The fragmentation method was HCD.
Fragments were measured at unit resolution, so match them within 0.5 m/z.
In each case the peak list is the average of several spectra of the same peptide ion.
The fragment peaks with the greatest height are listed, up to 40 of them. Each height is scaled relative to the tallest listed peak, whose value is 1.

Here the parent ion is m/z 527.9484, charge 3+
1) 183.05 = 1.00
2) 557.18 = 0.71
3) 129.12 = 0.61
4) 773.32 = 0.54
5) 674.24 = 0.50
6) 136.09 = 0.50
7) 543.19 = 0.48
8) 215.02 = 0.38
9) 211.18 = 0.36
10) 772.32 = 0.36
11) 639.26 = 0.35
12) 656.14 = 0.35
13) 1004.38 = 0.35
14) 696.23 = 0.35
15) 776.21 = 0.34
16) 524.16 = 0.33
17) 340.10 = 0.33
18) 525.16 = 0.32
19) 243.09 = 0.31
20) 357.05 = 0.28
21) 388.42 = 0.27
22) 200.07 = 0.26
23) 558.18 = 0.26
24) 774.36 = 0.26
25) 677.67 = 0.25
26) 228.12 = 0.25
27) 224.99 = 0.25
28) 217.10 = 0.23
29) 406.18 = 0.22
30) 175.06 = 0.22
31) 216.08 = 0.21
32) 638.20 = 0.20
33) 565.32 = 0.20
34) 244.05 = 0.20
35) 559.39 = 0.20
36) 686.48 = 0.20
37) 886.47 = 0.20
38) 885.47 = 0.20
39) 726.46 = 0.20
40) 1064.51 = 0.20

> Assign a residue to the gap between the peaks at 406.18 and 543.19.
The separation is 137.01, consistent with histidine (H) at residue mass 137.06.

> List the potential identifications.
PIELGADIVMHSATK, 99%

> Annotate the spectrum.
y4 406.18, y5 543.19, y6 674.24, y7 773.32, y8 886.47, y11++ 565.32, y13++ 686.48, b2 211.18, b3 340.10, b7 696.23, a2 183.05, y7 iso1 774.36

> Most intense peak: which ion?
Ion a2 is the peak at m/z 183.05: the first 2 residues (PI), charge 1+, minus CO.

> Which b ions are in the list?
b2, b3 and b7.

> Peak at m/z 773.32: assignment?
Assignment for m/z 773.32: y7, i.e. the last 7 residues (VMHSATK), charge 1+.

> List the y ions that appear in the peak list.
y4, y5, y6, y7, y8, y11 and y13.